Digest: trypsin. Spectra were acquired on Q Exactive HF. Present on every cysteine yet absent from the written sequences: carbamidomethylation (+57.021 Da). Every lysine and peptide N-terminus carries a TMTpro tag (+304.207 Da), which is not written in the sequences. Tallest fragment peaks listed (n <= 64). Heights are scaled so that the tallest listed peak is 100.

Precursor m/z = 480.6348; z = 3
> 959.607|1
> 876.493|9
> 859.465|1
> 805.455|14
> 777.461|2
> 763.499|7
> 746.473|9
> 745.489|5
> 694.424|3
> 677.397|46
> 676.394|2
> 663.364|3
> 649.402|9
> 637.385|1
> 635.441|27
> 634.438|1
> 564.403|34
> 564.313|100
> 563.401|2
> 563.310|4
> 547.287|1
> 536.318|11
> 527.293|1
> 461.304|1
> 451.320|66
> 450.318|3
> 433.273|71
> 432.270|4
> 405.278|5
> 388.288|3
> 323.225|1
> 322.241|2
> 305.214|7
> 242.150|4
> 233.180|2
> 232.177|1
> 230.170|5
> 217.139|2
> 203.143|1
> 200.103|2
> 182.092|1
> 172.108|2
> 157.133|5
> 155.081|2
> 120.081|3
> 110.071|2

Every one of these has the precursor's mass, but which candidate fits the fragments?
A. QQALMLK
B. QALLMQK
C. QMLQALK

Candidate C, QMLQALK. Counting the matched b and y ions gives 4 for A, 2 for B and 9 for C.

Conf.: 99%
Fragment matches: y1 (451.320); y2 (564.403); y3 (635.441); y4 (763.499); b1 (433.273); b2 (564.313); b3 (677.397); b4 (805.455); b5 (876.493); y4-H2O (745.489); y4-NH3 (746.473); b2-NH3 (547.287); b5-NH3 (859.465); a1 (405.278); a2 (536.318); a3 (649.402); a4 (777.461); int QA-CO (172.108); int QA (200.103); int LQ (242.150); tag ion (305.214)